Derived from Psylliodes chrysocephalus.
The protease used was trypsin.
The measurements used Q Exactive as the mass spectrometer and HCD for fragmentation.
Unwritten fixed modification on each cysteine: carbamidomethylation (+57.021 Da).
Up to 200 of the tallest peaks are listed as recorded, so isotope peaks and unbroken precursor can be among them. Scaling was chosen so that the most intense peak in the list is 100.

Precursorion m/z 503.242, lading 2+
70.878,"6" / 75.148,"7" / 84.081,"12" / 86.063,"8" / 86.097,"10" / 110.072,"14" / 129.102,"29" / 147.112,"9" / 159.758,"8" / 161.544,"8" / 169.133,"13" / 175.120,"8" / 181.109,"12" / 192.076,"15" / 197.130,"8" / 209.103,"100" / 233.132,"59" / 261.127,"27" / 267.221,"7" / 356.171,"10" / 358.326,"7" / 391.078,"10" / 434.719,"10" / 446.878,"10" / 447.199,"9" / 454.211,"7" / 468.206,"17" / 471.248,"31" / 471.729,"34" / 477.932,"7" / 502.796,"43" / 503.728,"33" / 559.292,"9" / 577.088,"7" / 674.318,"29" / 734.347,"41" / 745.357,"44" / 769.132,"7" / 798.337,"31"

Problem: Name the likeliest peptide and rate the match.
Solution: M(ox)LADQANAR
How sure: almost certain
Alternative assignments: n/a

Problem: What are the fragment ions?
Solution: imm(L/I) at 86.097, y1 at 175.120, b2-CH4SO at 197.130, a2 at 233.132, b2 at 261.127, b4 at 447.199, y5 at 559.292, y6 at 674.318, y7 at 745.357

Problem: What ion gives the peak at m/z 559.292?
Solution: The ion y5 gives the peak at m/z 559.292; it corresponds to the last 5 residues (QANAR), charge 1+.